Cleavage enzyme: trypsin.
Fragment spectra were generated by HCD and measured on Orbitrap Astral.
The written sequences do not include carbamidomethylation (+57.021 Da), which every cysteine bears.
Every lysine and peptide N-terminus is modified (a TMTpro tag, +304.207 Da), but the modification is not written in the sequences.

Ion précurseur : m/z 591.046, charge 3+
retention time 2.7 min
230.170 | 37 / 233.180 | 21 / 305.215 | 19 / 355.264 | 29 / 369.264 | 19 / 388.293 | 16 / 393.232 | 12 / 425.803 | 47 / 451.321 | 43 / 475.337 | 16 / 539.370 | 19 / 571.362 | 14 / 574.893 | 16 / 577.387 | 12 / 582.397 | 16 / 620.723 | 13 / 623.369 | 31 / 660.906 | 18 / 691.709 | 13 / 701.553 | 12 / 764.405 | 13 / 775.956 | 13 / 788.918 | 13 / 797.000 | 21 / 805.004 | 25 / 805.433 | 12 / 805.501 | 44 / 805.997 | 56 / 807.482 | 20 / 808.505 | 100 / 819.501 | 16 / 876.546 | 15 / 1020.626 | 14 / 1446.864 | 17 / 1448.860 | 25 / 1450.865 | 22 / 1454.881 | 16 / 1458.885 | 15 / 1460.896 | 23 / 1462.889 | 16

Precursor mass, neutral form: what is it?
Result 1770.116 Da; calc: (m/z − 1.00728) × 3.

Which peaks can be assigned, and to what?
451.321: y1, 623.369: y3, 369.264: b1(2+), 425.803: b2(2+), 475.337: b3(2+), 539.370: b4(2+), 574.893: b5(2+), 660.906: b7(2+), 805.433: y5-NH3, 305.215: whole tag

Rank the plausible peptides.
1. KIVQAGDK - 99%

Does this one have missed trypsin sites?
1: after K1.